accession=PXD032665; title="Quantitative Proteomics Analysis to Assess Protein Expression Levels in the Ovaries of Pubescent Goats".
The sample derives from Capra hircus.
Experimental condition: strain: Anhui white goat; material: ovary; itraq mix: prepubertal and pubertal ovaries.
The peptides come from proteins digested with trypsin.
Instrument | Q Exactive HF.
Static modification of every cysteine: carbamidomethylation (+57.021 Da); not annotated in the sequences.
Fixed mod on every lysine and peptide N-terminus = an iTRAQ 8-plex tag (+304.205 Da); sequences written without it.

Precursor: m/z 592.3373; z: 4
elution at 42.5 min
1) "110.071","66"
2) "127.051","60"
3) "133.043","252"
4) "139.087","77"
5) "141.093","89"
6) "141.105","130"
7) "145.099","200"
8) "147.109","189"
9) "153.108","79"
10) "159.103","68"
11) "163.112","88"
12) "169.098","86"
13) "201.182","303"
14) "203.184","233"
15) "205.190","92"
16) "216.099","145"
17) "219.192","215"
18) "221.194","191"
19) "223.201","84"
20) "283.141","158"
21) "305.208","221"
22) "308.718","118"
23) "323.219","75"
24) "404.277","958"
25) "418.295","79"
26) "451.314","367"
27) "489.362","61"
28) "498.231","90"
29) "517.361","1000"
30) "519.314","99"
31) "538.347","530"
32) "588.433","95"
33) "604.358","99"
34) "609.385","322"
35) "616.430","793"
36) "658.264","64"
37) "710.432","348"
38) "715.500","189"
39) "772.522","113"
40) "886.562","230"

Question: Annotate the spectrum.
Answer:
y1 +K	451.31
y2 +S	538.35
y3 +A	609.39
y4 +T	710.43
b1 +V	404.28
b2 +I	517.36
b3 +V	616.43
b4 +V	715.50
b5 +G	772.52
b6 +N	886.56
a2	489.36
a3	588.43
internal PA	169.10
internal NT	216.10
internal NPA	283.14
internal PANTN	498.23
immonium C(cam)	133.04

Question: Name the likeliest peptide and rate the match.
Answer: VIVVGNPANTNCLTASK
Estimated probability: 99%
Also possible: nothing close

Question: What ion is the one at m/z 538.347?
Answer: m/z 538.347 is due to y2, that is, the last 2 residues (SK), charge 1+.